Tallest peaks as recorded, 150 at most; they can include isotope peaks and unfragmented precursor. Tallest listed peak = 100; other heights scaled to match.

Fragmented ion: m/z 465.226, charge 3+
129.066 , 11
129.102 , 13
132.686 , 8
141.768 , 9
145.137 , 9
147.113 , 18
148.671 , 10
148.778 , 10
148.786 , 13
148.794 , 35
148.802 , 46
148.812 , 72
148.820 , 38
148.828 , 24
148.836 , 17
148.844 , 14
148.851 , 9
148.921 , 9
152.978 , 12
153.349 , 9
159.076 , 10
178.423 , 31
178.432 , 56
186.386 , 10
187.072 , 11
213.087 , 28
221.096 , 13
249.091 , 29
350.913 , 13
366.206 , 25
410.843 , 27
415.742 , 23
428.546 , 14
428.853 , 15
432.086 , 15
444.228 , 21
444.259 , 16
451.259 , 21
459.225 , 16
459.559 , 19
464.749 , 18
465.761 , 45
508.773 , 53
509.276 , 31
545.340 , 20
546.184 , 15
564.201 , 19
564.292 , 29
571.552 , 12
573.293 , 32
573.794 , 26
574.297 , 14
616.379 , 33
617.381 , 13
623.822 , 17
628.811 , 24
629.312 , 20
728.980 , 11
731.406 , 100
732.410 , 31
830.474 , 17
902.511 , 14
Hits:
- M(+15.99)TEDAVDAERLK - 0.99
Mods: oxidation on M1
Molecular formula: C56H96N16O23S
Monoisotopic mass: 1392.6555 Da
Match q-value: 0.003
Protein's organism: Homo sapiens
Precursor neutral mass: 1392.656 Da
Peptide ends: one end was not made by the enzyme
Order not shown by the fragments: E9-L11
Ions assigned:
- y1-H2O, 129.10
- y1, 147.11
- int DA-CO, 159.08
- int DA, 187.07
- a2, 221.10
- b2, 249.09
- y6^2, 366.21
- y7^2, 415.74
- y8^2, 451.26
- precursor-H2O^3, 459.23
- precursor-H2O^3 isotope, 459.56
- y9^2, 508.77
- y9^2 isotope, 509.28
- y4, 545.34
- b5-H2O, 546.18
- b5, 564.20
- y10-H2O^2, 564.29
- y10^2, 573.29
- y10^2 isotope, 573.79
- y10^2 2nd isotope, 574.30
- y5, 616.38
- y5 isotope, 617.38
- y11^2, 623.82
- y6, 731.41
- y6 isotope, 732.41
- y7, 830.47

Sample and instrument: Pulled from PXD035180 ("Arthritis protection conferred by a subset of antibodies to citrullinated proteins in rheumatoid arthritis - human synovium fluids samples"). The sample was taken from Homo sapiens. Sample details: material: synovial fluid, immunoprecipitated; clinical group: rheumatoid arthritis. Peptides were generated by digestion with trypsin. Fragment spectra were generated by HCD and measured on Orbitrap Fusion Lumos.